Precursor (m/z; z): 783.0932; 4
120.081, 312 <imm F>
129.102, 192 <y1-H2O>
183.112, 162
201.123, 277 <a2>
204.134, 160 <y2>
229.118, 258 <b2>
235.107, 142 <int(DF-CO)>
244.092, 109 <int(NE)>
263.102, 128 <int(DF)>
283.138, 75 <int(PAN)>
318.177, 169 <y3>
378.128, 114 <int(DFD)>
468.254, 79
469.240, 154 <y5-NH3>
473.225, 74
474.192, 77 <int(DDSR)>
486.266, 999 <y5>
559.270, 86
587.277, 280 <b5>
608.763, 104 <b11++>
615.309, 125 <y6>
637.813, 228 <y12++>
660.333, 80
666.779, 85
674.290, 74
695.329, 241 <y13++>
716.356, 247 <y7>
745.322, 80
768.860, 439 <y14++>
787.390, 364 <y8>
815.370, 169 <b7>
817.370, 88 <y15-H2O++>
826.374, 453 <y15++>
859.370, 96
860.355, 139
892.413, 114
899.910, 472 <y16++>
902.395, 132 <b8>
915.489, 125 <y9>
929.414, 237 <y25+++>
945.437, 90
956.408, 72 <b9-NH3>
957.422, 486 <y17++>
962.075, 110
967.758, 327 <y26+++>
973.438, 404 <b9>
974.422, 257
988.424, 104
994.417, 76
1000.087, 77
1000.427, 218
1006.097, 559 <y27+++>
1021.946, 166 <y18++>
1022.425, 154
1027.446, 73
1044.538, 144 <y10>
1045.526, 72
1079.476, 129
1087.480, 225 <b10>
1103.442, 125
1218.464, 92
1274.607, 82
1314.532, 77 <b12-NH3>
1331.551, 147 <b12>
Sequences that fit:
- IDDSRPMSANEDFDFDTEEKATEPANGK - very high
Theoretical neutral mass: 3128.3517 Da | Intensity explained: 78% | From protein: Putative ankyrin repeat domain-containing protein 26-like protein (ANKRD26P1, Q6NSI1) | Observed mass: 3128.344 Da | Order not fixed by the main ion series: S4-R5, P6-M7, T17-E18, P24-A25, G27-K28

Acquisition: In terms of species, the sample is from Homo sapiens. For these spectra the fragmentation method was HCD.